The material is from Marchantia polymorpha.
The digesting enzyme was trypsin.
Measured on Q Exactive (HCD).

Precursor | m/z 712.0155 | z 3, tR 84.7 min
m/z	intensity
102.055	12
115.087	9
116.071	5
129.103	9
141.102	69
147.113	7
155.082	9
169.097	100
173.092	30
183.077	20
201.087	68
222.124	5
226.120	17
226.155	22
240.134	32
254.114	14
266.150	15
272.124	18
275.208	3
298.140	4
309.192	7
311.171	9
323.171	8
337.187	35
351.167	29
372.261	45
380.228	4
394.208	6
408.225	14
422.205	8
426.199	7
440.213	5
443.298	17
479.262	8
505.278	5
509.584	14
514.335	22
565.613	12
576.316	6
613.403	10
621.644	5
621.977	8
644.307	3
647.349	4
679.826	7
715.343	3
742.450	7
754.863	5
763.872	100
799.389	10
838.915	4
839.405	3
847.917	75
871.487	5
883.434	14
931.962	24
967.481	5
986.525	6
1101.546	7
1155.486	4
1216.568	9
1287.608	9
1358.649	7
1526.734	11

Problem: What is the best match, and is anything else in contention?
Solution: EAAPAPAPAAADDDEEVAAPKK
Confidence: 0.99

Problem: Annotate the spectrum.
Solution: {"a1": 102.055, "y1-H2O": 129.103, "internal AP-CO": 141.102, "y1": 147.113, "internal AP": 169.097, "a2": 173.092, "b2-H2O": 183.077, "b2": 201.087, "internal PK": 226.155, "internal AAP": 240.134, "b3-H2O": 254.114, "internal PAP": 266.150, "b3": 272.124, "y2": 275.208, "internal AAPA": 311.171, "internal APAP": 337.187, "b4-H2O": 351.167, "y3": 372.261, "internal PAPAA": 408.225, "b5-H2O": 422.205, "internal PAAAD": 426.199, "b5": 440.213, "y4": 443.298, "internal PAPAAA": 479.262, "internal PAPAPA": 505.278, "y5": 514.335, "y6": 613.403, "y19(3+)": 621.644, "y19(3+) 13C": 621.977, "y12(2+)": 644.307, "y13(2+)": 679.826, "y14(2+)": 715.343, "y7": 742.450, "y15-H2O(2+)": 754.863, "y15(2+)": 763.872, "y16(2+)": 799.389, "y17-H2O(2+)": 838.915, "y17-NH3(2+)": 839.405, "y17(2+)": 847.917, "y8": 871.487, "y18(2+)": 883.434, "y19(2+)": 931.962, "y20(2+)": 967.481, "y9": 986.525, "y10": 1101.546, "y11": 1216.568, "y12": 1287.608, "y13": 1358.649, "y15": 1526.734}